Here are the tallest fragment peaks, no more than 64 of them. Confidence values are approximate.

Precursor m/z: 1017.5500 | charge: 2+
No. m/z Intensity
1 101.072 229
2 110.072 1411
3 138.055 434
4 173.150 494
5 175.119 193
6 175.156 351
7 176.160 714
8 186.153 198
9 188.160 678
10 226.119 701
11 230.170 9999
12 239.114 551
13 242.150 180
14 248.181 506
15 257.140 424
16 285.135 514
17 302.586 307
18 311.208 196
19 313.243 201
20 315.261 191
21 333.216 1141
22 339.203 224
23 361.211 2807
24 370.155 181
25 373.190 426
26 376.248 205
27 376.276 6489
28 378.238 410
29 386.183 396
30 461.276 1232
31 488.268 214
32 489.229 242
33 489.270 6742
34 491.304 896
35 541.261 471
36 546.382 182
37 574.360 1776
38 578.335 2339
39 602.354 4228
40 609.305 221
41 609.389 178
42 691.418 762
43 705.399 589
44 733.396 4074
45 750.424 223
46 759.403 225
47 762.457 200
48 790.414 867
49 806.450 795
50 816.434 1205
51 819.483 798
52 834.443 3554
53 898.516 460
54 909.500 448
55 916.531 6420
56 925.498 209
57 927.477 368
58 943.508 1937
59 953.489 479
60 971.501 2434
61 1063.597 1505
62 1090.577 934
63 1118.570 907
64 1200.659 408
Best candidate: [TMT6plex]-MQIMTHFPGAISDK[TMT6plex], confident, 99%
Modified residues: a TMT 6/10/11-plex tag on the N-terminus and a TMT 6/10/11-plex tag on K14; Molecular formula: C85[13C]8H150N20[15N]2O24S2; Precursor error: +0.5 ppm; Backbone bonds with an ion: 13 of 13; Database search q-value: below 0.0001; Source protein: D-beta-hydroxybutyrate dehydrogenase, mitochondrial (Bdh1, Q80XN0); Position in protein: 326-339; Taxon: Mus musculus
Fragment matches: {"376.276": "y1 +K[TMT6plex]", "491.304": "y2 +D", "578.335": "y3 +S", "691.418": "y4 +I", "762.457": "y5 +A", "819.483": "y6 +G", "916.531": "y7 +P", "1063.597": "y8 +F", "1200.659": "y9 +H", "361.211": "b1 +[TMT6plex]-M", "489.270": "b2 +Q", "602.354": "b3 +I", "733.396": "b4 +M", "834.443": "b5 +T", "971.501": "b6 +H", "1118.570": "b7 +F", "898.516": "y7-H2O", "816.434": "b5-H2O", "953.489": "b6-H2O", "333.216": "a1", "461.276": "a2", "574.360": "a3", "705.399": "a4", "806.450": "a5", "943.508": "a6", "1090.577": "a7", "226.119": "int. PGA", "239.114": "int. TH", "242.150": "int. QI", "257.140": "int. HF-CO", "285.135": "int. HF", "339.203": "int. PGAI", "370.155": "int. MTH", "373.190": "int. QIM", "386.183": "int. THF", "541.261": "int. PGAISD", "101.072": "Imm-Q", "110.072": "Imm-H", "230.170": "tag ion"}

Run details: The material is from Mus musculus. Experimental condition: material: skeletal muscle. Cleavage enzyme: trypsin. The instrument was Q Exactive HF.